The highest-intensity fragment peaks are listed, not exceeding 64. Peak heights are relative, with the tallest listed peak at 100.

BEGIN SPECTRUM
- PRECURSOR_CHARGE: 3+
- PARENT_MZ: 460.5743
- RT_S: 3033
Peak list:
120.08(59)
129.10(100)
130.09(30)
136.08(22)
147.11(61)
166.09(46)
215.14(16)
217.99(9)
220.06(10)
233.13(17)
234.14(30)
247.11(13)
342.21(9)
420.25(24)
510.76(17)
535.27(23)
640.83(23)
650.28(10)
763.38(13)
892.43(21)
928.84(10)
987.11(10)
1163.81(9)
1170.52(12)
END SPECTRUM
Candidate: VM[Oxidation]IKEEVDSSVK
Reliability: 0.99
Modified residues: oxidation on M2
Formula: C58H102N14O22S
Precursor error: -0.2 ppm
Matched intensity: 55%
Neutral mass: 1378.701 Da
Assignments: 129.10: y1-H2O; 130.09: y1-NH3; 147.11: y1; 247.11: b2; 420.25: y4; 510.76: y9++; 535.27: y5; 640.83: y11++; 763.38: y7; 892.43: y8

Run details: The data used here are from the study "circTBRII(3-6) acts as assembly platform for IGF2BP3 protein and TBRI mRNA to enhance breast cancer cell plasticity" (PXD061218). In terms of species, the sample is from Homo sapiens. Sample conditions: strain: MDA-MB-231; material: cell lysate; extract: RNA pull-down with biotinylated antisense probe, on-bead tryptic digest. Digestion: trypsin. The spectra come from Orbitrap Exploris 480, and fragmentation was by HCD.